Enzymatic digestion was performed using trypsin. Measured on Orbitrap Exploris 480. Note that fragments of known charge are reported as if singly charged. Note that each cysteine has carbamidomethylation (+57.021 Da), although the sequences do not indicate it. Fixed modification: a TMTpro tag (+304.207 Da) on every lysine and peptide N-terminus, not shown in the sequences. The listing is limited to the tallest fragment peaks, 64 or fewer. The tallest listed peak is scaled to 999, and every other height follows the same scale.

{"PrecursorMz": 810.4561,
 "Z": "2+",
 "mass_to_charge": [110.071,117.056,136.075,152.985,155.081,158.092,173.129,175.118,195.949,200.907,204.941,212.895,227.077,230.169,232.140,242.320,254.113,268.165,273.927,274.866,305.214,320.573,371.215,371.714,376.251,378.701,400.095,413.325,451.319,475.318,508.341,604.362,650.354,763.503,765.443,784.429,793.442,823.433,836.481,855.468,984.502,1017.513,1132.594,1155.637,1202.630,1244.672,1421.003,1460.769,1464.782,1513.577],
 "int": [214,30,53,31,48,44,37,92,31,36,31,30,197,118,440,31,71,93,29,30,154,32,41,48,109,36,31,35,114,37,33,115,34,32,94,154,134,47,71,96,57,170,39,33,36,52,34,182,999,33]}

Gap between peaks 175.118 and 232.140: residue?
The spacing of 57.022 matches glycine (G), whose residue mass is 57.021.

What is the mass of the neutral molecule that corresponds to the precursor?
The expression (m/z − 1.00728) × 2 evaluates to 1618.898 Da.

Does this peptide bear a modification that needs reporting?
Nope.

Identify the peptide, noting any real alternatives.
1. AFLEAPGLVADGR (confident)

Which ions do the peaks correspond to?
175.12 y1
232.14 y2
784.43 y8
855.47 y9
984.50 y10
376.25 b1
765.44 b4
836.48 b5
158.09 y1-NH3
268.17 int PGL
305.21 whole tag

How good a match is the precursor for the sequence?
The expected m/z is 810.4574, making the error -1.7 ppm.

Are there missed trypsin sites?
None.